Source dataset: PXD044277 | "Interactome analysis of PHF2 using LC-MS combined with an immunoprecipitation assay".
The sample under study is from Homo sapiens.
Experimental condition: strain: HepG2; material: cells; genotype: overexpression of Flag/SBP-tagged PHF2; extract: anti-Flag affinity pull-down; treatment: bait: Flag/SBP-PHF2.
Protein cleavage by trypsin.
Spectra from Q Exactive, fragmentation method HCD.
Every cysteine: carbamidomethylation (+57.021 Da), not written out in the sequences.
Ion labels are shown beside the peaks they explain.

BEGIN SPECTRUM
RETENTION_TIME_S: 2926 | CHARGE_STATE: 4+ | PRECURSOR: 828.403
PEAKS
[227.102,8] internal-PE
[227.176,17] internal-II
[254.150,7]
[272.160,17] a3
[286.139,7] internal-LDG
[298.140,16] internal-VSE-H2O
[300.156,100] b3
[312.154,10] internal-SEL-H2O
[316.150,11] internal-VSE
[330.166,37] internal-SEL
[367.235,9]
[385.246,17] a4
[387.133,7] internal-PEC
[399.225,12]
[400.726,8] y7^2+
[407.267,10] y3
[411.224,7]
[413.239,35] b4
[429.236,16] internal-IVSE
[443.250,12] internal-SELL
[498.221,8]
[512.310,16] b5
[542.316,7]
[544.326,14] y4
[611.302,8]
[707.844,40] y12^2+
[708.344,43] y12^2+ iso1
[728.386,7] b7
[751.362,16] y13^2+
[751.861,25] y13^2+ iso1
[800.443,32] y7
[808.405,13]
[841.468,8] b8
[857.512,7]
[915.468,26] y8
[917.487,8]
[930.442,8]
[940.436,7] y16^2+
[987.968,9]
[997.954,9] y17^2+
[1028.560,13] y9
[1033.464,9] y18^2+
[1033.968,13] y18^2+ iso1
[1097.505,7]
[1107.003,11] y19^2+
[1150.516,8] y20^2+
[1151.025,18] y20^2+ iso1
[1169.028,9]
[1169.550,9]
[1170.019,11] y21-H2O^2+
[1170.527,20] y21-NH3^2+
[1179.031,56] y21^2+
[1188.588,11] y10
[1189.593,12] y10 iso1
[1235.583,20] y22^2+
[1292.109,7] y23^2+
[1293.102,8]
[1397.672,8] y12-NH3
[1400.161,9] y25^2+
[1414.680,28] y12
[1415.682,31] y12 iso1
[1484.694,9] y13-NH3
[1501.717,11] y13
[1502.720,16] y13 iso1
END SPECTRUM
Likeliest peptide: ADIIVSELLGSFADNELSPECLDGAQHFLK and a sodium ion in place of a proton (+21.982 Da), position not fixed by the fragments
Assignment confidence: 90%
Neutral mass: 3309.583 Da